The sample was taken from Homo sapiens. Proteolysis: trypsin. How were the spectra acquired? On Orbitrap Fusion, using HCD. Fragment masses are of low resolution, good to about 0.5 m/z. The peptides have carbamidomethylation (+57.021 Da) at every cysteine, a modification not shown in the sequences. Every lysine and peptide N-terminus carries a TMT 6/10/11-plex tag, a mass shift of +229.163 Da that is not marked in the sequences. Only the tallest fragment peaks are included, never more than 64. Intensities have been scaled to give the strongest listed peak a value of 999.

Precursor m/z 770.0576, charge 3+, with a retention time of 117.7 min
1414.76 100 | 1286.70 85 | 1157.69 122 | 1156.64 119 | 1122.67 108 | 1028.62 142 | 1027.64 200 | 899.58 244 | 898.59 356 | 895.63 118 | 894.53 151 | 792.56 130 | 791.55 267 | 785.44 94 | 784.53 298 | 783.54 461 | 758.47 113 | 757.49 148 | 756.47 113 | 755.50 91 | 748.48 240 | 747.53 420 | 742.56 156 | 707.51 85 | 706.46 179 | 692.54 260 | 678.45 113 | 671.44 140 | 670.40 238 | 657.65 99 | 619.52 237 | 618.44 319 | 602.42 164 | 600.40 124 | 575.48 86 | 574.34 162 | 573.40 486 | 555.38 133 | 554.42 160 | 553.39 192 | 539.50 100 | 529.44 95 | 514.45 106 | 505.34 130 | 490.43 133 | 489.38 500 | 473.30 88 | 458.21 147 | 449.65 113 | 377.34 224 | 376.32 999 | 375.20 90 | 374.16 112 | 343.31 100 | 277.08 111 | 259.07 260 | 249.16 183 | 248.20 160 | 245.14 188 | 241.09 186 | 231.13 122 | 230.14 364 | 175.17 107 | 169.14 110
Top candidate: IDDPIDEEEEFEELK
ID confidence: 99%
Close rivals: -
Intensity explained: 52% | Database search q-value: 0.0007 | Protein's organism: Homo sapiens | Neutral mass: 2307.151 Da | Order not shown by the fragments: none
Fragment ions: y1 376.32, y2 489.38, y3 618.44, y4 747.53, y5 894.53, b1 343.31, b2 458.21, b3 573.40, b4 670.40, b5 783.54, b6 898.59, b7 1027.64, b7^2 514.45, b8 1156.64, b10 1414.76, b7-H2O^2 505.34, a5 755.50, y1 13C 377.34, y2 13C 490.43, b3 13C 574.34, y4 13C 748.48, b5 13C 784.53, b6 13C 899.58, b7 13C 1028.62